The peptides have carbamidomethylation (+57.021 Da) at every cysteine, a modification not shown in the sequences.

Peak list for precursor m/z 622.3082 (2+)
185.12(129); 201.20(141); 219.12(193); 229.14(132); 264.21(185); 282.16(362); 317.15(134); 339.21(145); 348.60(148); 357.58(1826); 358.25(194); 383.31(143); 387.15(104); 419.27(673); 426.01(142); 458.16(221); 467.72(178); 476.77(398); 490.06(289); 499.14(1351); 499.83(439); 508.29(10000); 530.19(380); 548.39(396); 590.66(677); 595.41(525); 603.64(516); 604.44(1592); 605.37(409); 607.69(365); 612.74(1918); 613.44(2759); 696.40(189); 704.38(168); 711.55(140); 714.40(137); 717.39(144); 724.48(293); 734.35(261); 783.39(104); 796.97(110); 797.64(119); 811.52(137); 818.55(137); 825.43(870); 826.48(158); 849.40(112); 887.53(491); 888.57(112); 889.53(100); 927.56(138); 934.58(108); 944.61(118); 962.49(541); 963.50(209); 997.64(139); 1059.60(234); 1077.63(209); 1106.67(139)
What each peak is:
282.16	y2
357.58	y5²⁺
419.27	y3
499.14	y7-H2O²⁺
508.29	y7²⁺
548.39	y4
613.44	prec-H2O²⁺
825.43	b6
826.48	b6 iso1
962.49	b7
963.50	b7 iso1
1059.60	b8
Putative IDs:
1) IDWDR[+10.0083]EHPR[+10.0083]: secure, 99%
Mods: a heavy SILAC label on R5 and a heavy SILAC label on R9 | Molecular formula: C41[13C]12H78N10[15N]8O16 | Monoisotopic mass: 1242.6009 Da | Error: +0.8 ppm | Matched intensity: 59% | Bonds covered: 6 of 8 | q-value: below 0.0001 | Protein's organism: Staphylococcus aureus | Measured neutral mass: 1242.602 Da | Residues whose order the peaks leave open: I1-D2, W3-D4

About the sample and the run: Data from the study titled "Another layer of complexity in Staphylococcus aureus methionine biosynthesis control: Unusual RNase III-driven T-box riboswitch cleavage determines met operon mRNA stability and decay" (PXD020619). The origin of the sample is Staphylococcus aureus subsp. aureus str. Newman. Recorded for this sample: strain: Newman; material: cells; medium: chemically defined medium without methionine; treatment: methionine addition after methionine deprivation; dose: 10 mM methionine. Digestion of the proteins employed trypsin. Expect fragment mass errors of up to 0.5 m/z.